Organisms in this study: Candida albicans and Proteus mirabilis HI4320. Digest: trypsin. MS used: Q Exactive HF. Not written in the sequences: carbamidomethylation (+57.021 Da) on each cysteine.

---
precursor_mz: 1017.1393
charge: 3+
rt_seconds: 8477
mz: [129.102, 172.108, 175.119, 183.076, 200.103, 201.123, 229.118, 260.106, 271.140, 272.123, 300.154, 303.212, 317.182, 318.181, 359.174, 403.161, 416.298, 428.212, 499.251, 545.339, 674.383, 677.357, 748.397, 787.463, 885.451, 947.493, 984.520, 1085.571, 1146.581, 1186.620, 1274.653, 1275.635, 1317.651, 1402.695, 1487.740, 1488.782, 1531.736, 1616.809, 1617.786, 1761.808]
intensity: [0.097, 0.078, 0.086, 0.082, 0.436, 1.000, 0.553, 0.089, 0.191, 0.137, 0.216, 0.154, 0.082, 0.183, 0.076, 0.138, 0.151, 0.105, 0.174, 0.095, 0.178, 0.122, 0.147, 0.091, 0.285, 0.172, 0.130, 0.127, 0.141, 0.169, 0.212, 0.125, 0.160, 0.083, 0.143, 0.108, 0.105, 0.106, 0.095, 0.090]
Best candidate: DIAQAMGVDVSAMNDEQGAQACIEEIRK
Assignment confidence: high, 99%
Could also be: none
Share of listed intensity explained: 68% | Protein's organism: Proteus mirabilis | Precursor neutral mass: 3048.396 Da
Labelled peaks:
ion	m/z
y2	303.21
y3	416.30
y4	545.34
y5	674.38
y6	787.46
y7	947.49
y9	1146.58
y11	1274.65
y12	1402.70
y13	1531.74
b2	229.12
b3	300.15
b4	428.21
b5	499.25
y1-H2O	129.10
a2	201.12
internal-AQ-CO	172.11
internal-AQ	200.10
internal-AMG	260.11
internal-AQA	271.14
internal-GVD	272.12
internal-AMGV	359.17
internal-CIE	403.16
Another precursor seems to contribute: FGIVEGLMTTVHATTATQR (2+, m/z 1017.03): y1 175.12, b3 318.18, y6 677.36, y7 748.40, y8 885.45, y9 984.52, y10 1085.57, y11 1186.62, y12 1317.65, y15 1616.81